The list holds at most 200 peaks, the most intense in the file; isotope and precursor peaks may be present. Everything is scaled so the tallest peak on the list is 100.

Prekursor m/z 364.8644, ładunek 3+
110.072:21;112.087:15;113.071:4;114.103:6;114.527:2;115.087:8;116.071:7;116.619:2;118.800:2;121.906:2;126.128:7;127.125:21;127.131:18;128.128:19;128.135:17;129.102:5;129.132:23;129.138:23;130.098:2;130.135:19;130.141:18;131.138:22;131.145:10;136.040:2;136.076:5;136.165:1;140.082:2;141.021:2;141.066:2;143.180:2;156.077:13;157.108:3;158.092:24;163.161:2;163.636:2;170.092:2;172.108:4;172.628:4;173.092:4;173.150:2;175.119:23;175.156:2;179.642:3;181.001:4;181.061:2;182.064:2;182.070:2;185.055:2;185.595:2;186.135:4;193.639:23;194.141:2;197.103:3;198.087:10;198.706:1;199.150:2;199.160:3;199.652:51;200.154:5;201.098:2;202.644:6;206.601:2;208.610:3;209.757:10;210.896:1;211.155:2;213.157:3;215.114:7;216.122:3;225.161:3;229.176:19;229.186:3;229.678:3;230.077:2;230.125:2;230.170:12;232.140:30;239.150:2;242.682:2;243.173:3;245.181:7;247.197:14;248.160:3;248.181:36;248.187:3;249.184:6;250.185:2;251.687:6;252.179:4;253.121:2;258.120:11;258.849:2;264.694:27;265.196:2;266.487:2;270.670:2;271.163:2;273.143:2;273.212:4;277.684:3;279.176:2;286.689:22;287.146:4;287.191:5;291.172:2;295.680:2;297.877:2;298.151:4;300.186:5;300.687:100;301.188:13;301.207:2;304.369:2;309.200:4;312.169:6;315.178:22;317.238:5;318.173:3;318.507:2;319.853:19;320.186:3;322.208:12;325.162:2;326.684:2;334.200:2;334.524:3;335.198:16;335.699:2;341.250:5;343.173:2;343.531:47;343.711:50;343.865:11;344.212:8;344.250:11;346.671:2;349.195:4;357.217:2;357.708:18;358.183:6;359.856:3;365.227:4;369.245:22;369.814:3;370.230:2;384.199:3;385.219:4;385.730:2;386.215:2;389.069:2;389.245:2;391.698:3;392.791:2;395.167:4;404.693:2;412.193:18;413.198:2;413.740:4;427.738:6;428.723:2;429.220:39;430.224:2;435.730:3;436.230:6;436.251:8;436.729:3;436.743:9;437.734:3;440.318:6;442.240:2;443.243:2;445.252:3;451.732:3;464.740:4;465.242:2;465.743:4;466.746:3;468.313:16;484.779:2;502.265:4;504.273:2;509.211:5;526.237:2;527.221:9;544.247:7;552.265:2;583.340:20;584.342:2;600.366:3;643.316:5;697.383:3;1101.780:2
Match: [TMT6plex]-RVDNM[Oxidation]GR, 98%
Modifications: a TMT 6/10/11-plex tag on the N-terminus and oxidation on M5; Calculated monoisotopic mass: 1091.5709 Da; Bond coverage: 6 of 6; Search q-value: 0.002; Source protein: E3 ubiquitin-protein ligase Itchy homolog (ITCH, Q96J02); Neutral mass: 1091.571 Da; Stretches of unproven order: none
Identified fragments:
* 112.087 = imm. R-NH3
* 126.128 = reporter
* 127.125 = reporter
* 127.131 = reporter
* 128.128 = reporter
* 128.135 = reporter
* 129.132 = reporter
* 129.138 = reporter
* 130.135 = reporter
* 130.141 = reporter
* 131.138 = reporter
* 131.145 = reporter
* 157.108 = y1-H2O
* 158.092 = y1-NH3
* 175.119 = y1
* 193.639 = b1++
* 194.141 = b1++ isotope
* 215.114 = y2-NH3
* 230.170 = tag ion
* 232.140 = y2
* 243.173 = b2++
* 300.687 = b3++
* 301.188 = b3++ isotope
* 315.178 = y3-CH4SO
* 343.531 = precursor-CH4SO+++
* 343.865 = precursor-CH4SO+++ isotope
* 349.195 = b4-NH3++
* 357.708 = b4++
* 429.220 = y4-CH4SO
* 430.224 = y4-CH4SO isotope
* 468.313 = b2-NH3
* 544.247 = y5-CH4SO
* 583.340 = b3-NH3
* 584.342 = b3-NH3 isotope
* 600.366 = b3
* 643.316 = y6-CH4SO
* 697.383 = b4-NH3

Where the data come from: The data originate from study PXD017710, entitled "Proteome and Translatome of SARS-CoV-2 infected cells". Source species: Homo sapiens. Sample conditions: run type: fraction series; material: cells; fraction: 4. The protease used was trypsin. Note that the data were acquired on Q Exactive HF with HCD fragmentation.